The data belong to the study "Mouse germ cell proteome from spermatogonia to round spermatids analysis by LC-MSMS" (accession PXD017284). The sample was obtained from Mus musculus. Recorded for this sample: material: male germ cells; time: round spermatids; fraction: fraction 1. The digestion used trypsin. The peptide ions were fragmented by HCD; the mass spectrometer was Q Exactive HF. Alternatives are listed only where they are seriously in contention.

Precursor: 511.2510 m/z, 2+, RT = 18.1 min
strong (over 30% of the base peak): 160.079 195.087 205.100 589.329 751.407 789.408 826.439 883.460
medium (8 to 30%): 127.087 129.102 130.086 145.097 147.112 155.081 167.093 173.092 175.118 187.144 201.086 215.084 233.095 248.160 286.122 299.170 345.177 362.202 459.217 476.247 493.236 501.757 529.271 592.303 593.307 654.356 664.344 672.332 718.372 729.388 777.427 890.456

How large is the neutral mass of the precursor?
1020.487 Da, i.e. (m/z − 1.00728) × 2.

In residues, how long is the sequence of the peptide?
Number of residues: 9.

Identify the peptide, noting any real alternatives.
MTAELNNTK (confidence 0.99)

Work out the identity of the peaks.
789.408: y7, 205.100: a2, 589.329: y5, 215.084: b2-18, 129.102: y1-18, 718.372: y6, 890.456: y8, 476.247: y4, 147.112: y1, 362.202: y3, 233.095: b2, 130.086: y1-17, 286.122: b3-18, 248.160: y2, 459.217: y4-17, 345.177: y3-17

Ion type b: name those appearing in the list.
b2.

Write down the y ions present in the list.
y1, y2, y3, y4, y5, y6, y7 and y8.

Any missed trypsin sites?
The peptide contains none.

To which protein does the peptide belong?
Centrosomal protein of 72 kDa (Cep72, Q9D3R3), residues 501 to 509.